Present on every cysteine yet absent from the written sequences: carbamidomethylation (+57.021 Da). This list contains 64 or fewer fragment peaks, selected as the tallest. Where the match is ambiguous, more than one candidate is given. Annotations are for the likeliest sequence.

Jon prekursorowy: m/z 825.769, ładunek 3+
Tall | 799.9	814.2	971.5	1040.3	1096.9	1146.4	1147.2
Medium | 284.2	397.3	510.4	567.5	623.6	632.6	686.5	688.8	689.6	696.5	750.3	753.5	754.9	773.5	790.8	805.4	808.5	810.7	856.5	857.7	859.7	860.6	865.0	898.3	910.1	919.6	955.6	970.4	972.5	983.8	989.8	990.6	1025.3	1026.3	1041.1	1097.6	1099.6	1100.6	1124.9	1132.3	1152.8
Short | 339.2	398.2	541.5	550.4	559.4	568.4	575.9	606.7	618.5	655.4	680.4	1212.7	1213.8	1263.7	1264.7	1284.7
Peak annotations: 284.2 y2, 397.3 y3, 510.4 y4, 567.5 y5, 696.5 y6, 856.5 y7, 971.5 y8, 1099.6 y9, 1212.7 y10, 606.7 y10^2, 1263.7 b11, 632.6 b11^2, 688.8 b12^2, 810.7 b14^2, 983.8 b17^2, 1040.3 b18^2, 1096.9 b19^2, 1146.4 b20^2, 339.2 b3-NH3, 398.2 y3 isotope, 568.4 y5 isotope, 972.5 y8 isotope, 1100.6 y9 isotope, 1213.8 y10 isotope
ID: QNLSK(+8)EELIAELQDCEGLIVR(+10) (0.99)
Modifications: a heavy SILAC label on K5 and a heavy SILAC label on R21
Calculated monoisotopic mass: 2474.2806 Da
Cleavages seen: 10 of 20
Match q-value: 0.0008
From protein: D-3-phosphoglycerate dehydrogenase (PHGDH, O43175)
Organism: Homo sapiens
Order not shown by the fragments: Q1-E11

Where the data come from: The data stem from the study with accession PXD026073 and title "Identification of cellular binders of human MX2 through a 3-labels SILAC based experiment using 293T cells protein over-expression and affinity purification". The sample originates from Homo sapiens. The sample: strain: 293T; material: cell lysate; extract: streptavidin affinity purification. Proteolysis was carried out with trypsin. MS instrument: LTQ Orbitrap Velos. Fragment tolerance: 0.5 m/z.